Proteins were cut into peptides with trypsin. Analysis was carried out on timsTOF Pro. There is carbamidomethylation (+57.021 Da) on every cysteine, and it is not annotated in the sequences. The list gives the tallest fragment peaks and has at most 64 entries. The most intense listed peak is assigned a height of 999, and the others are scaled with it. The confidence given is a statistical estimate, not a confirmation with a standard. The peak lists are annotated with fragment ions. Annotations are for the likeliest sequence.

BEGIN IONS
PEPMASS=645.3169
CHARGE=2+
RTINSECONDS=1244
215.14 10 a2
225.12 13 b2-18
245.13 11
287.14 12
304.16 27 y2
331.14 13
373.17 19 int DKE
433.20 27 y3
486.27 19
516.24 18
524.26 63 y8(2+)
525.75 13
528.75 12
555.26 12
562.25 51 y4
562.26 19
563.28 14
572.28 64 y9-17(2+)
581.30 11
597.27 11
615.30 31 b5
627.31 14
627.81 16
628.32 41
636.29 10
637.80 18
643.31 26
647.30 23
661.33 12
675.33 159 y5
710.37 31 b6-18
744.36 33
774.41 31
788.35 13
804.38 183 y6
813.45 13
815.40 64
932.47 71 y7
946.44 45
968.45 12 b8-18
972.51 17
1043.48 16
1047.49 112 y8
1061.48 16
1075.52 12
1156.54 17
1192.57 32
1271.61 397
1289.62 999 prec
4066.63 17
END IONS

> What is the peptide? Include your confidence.
EIDKEIEEER (prob. 99%)

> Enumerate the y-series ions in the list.
y2, y3, y4, y5, y6, y7 and y8.

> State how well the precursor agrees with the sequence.
Theoretical m/z = 645.3146, thus error = +3.5 ppm.

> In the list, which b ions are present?
b5.

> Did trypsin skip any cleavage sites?
1, after K4.